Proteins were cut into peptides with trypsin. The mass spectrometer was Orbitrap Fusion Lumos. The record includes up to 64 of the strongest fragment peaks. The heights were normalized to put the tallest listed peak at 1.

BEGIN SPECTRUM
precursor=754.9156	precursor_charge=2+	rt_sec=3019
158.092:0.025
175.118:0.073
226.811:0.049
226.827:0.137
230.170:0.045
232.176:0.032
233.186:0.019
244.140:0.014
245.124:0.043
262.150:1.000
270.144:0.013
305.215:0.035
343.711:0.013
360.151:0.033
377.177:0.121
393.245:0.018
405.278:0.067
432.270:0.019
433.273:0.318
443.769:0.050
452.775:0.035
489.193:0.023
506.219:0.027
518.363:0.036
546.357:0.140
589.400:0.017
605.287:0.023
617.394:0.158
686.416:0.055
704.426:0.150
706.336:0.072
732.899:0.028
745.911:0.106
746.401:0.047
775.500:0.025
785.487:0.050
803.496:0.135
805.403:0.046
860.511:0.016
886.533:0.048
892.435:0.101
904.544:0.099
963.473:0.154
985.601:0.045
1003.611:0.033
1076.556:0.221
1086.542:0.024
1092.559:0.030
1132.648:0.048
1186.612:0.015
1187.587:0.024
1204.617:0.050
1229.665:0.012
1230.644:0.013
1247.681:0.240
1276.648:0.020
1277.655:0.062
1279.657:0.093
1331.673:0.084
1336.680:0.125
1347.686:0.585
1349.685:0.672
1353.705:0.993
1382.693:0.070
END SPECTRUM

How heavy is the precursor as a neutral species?
Using (m/z − 1.00728) × 2, the mass is 1507.817 Da.

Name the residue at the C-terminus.
The residue is arginine (R).

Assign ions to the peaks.
y1 +R at 175.12; y2 +S at 262.15; y3 +D at 377.18; y4 +E at 506.22; y5 +V at 605.29; y6 +T at 706.34; y7 +V at 805.40; y8 +S at 892.44; y9 +A at 963.47; y10 +L at 1076.56; b1 +(tmtpro)-Q at 433.27; b2 +L at 546.36; b3 +A at 617.39; b4 +S at 704.43; b5 +V at 803.50; b6 +T at 904.54; b7 +V at 1003.61; b8 +E at 1132.65; b9 +D at 1247.68; y1-NH3 at 158.09; y2-H2O at 244.14; y2-NH3 at 245.12; y3-NH3 at 360.15; y4-NH3 at 489.19; b4-H2O at 686.42; b5-H2O at 785.49; b6-H2O at 886.53; b7-H2O at 985.60; b9-H2O at 1229.67; b9-NH3 at 1230.64; a1 at 405.28; a2 at 518.36; a3 at 589.40; a5 at 775.50; precursor-H2O²⁺ at 745.91; precursor-NH3²⁺ at 746.40; tag ion at 305.22

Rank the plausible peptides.
(tmtpro)-QLASVTVEDSR [confident, 99%]

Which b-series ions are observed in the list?
b1, b2, b3, b4, b5, b6, b7, b8 and b9.

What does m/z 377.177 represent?
That's y3 at m/z 377.177, in other words the last 3 residues (DSR), charge 1+.

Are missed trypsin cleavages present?
Missed sites: 0.